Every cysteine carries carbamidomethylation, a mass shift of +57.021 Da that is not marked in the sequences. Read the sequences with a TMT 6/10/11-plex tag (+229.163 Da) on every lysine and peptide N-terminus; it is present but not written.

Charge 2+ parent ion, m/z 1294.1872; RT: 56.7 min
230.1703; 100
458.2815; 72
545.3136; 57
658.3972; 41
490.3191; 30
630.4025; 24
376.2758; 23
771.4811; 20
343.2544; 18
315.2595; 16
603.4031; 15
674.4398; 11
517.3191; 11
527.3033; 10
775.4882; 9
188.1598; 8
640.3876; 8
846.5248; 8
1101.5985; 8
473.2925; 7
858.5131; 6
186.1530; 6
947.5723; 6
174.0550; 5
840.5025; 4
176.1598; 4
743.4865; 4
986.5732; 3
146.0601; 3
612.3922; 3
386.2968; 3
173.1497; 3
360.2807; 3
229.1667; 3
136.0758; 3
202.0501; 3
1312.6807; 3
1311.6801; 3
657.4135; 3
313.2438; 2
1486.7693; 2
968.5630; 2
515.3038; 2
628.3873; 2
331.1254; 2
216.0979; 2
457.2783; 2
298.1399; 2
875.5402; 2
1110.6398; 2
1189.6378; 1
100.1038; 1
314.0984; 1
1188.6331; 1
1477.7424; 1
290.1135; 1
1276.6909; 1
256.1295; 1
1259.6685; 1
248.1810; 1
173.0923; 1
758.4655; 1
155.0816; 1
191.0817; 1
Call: IDSIISQDSAW[Dioxidation]YTATAINK - very likely
Mods: dioxidation on W11; Theoretical neutral mass: 2586.3583 Da; Cleavages seen: 18 of 18; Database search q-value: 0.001; Protein's organism: Mus musculus
Fragment matches: {"y1": 376.2758, "y2": 490.3191, "y3": 603.4031, "y4": 674.4398, "y5": 775.4882, "y6": 846.5248, "y7": 947.5723, "y8": 1110.6398, "y11": 1486.7693, "b1": 343.2544, "b2": 458.2815, "b3": 545.3136, "b4": 658.3972, "b5": 771.4811, "b6": 858.5131, "b7": 986.5732, "b8": 1101.5985, "b9": 1188.6331, "b10": 1259.6685, "b11": 1477.7424, "y2-17": 473.2925, "y4-17": 657.4135, "y5-17": 758.4655, "y9-17": 1311.6801, "b3-18": 527.3033, "b4-18": 640.3876, "b6-18": 840.5025, "b7-18": 968.5630, "a1": 315.2595, "a3": 517.3191, "a4": 630.4025, "a5": 743.4865, "TA-18 internal": 155.0816, "TA internal": 173.0923, "SQ internal": 216.0979, "AW[Dioxidation] internal": 290.1135, "SQD internal": 331.1254, "Y immonium": 136.0758, "intact tag": 230.1703, "b9 iso1": 1189.6378, "y9-17 iso1": 1312.6807}

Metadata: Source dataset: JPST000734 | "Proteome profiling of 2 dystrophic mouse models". Biological source: Mus musculus. Experimental condition: strain: C57BL/6 background; material: tibialis anterior muscle; health: mixed: healthy and Duchenne muscular dystrophy models; time: 80 weeks of age; multiplexed genotypes: wild type, mdx, mdx52 (3 mice each); fraction: IEF fraction 23. The proteins were cleaved with trypsin. Mass spectrometer: Q Exactive. Fragmentation method: HCD.